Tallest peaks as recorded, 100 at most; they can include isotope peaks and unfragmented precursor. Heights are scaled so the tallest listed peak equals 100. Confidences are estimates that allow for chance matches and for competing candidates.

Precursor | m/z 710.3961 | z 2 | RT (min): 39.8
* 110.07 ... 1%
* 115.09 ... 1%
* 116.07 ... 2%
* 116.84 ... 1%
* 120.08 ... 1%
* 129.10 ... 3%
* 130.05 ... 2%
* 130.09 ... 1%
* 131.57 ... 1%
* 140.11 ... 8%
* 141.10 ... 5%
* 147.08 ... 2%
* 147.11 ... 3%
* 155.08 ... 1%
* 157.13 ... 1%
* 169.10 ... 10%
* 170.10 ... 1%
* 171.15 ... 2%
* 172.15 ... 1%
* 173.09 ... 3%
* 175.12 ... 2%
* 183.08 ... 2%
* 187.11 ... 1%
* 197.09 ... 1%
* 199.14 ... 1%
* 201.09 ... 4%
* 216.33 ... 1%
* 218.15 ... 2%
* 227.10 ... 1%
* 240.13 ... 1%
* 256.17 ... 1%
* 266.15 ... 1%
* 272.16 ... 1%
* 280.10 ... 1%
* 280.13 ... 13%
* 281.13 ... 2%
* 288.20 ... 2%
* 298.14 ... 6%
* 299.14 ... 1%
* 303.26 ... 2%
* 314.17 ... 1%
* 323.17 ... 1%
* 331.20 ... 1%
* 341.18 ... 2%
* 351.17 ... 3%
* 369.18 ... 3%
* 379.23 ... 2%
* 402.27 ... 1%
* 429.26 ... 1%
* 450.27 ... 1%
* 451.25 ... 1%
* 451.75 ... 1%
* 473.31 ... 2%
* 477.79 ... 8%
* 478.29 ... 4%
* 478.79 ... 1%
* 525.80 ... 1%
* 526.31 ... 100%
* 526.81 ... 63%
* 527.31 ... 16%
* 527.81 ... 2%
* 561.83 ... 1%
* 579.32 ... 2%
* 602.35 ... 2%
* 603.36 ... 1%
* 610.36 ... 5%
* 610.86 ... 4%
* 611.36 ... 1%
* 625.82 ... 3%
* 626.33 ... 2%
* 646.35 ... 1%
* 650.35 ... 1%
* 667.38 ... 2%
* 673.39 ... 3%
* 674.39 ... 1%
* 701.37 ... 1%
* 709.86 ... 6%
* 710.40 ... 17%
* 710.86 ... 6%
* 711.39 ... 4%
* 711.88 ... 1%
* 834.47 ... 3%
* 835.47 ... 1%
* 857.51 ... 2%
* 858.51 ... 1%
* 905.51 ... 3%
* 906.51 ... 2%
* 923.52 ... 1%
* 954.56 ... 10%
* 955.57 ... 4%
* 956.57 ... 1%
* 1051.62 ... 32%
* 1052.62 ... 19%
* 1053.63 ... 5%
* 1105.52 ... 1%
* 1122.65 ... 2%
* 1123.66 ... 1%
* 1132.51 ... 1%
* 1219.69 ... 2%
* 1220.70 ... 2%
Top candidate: EAPAPPK[Propionyl]AEAK[Propionyl]AK
Match probability: 90%
Other contenders: none close
Mods: propionylation on K7 and propionylation on K11; Calculated mass: 1418.7769 Da; Mass error: +0.5 ppm; Intensity explained: 82%; Cleavages seen: 11 of 12; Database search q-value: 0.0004; Order not shown by the fragments: E1-A2
Matched peaks:
129.10 → y1-H2O
130.09 → y1-NH3
141.10 → AP-CO internal
147.11 → y1
169.10 → AP internal
170.10 → AP internal isotope
173.09 → a2
183.08 → b2-H2O
201.09 → b2
218.15 → y2
240.13 → APA internal
256.17 → K[Propionyl]A internal
266.15 → PAP internal
280.13 → b3-H2O
281.13 → b3-H2O isotope
298.14 → b3
299.14 → b3 isotope
341.18 → a4
351.17 → b4-H2O
369.18 → b4
379.23 → PPK[Propionyl] internal
402.27 → y3
429.26 → y7++
450.27 → APPK[Propionyl] internal
473.31 → y4
477.79 → y8++
478.29 → y8++ isotope
478.79 → y8++ 2nd isotope
526.31 → y9++
526.81 → y9++ isotope
527.31 → y9++ 2nd isotope
527.81 → y9++ 3rd isotope
561.83 → y10++
579.32 → PPK[Propionyl]AE internal
602.35 → y5
603.36 → y5 isotope
610.36 → y11++
610.86 → y11++ isotope
611.36 → y11++ 2nd isotope
650.35 → PPK[Propionyl]AEA internal
673.39 → y6
674.39 → y6 isotope
710.40 → precursor++
857.51 → y7
858.51 → y7 isotope
954.56 → y8
955.57 → y8 isotope
956.57 → y8 2nd isotope
1051.62 → y9
1052.62 → y9 isotope
1053.63 → y9 2nd isotope
1122.65 → y10
1123.66 → y10 isotope

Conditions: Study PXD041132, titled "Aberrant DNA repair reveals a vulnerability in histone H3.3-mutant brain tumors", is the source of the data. Source organism: Homo sapiens. The study asks how pediatric glioma histone H3.3 mutations (K27M, G34R, G34V) affect histone modifications alongside aberrant DNA repair. U2OS cells expressing SNAP-tagged wild-type or mutant H3.3 were extracted, and histone bands were profiled for post-translational modifications by label-free LC-MS/MS, with solvent blanks included. Sample conditions: strain: U2OS; material: cells (histone gel bands from total extract). The digestion used trypsin. MS2 spectra: HCD, acquired on Q Exactive HF.